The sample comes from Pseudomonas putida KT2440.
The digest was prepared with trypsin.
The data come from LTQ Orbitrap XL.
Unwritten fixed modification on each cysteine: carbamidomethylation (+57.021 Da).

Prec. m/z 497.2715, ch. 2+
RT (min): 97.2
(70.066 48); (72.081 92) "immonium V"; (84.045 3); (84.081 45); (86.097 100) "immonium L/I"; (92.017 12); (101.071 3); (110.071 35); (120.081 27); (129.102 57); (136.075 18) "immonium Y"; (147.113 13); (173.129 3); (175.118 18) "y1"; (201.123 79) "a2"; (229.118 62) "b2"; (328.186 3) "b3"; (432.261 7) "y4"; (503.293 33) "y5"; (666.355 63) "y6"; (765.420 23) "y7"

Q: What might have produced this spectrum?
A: DLVYATGVR [0.99]

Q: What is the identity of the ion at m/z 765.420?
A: At m/z 765.420 the ion is y7, which denotes the last 7 residues (VYATGVR), charge 1+.